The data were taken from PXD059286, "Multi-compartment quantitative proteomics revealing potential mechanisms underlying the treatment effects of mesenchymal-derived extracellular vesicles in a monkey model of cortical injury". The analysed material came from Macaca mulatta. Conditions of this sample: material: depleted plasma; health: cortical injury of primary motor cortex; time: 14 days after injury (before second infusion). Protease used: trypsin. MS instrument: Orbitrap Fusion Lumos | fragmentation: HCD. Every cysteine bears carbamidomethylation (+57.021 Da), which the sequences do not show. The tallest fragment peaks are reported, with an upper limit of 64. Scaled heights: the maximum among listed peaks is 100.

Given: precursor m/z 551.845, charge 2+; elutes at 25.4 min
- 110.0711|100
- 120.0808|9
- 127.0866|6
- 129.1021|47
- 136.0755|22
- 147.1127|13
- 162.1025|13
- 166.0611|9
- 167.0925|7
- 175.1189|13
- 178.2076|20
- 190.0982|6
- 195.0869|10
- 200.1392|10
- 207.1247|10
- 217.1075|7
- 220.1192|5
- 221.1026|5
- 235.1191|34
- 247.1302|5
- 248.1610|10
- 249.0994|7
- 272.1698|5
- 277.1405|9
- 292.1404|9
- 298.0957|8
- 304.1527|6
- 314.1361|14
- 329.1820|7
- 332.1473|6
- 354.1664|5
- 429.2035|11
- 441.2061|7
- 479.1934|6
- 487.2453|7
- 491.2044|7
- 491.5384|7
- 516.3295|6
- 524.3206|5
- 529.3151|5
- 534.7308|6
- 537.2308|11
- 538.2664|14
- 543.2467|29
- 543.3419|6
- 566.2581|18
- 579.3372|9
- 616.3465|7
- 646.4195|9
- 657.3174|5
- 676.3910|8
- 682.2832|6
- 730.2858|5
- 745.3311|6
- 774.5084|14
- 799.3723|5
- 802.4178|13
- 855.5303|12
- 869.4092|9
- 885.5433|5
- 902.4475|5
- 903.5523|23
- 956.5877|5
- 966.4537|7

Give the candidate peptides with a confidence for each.
AKEKLTALTK
Conf.: 0.99

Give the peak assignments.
{"y1-18": 129.1021, "y1": 147.1127, "b2": 200.1392, "y2": 248.1610, "b3": 329.1820, "y9^2+": 516.3295, "y6": 646.4195, "y7": 774.5084, "b8": 855.5303, "y8-18": 885.5433, "y8": 903.5523}

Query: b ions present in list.
b2, b3 and b8.

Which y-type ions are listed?
y1, y2, y6, y7, y8 and y9.

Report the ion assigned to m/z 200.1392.
m/z 200.1392 = b2; the first 2 residues (AK), charge 1+.

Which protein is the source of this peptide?
Apolipoprotein B-100 (APOB, F7CEU1), residues 2134 to 2143; number of other genes with the same peptide: 1.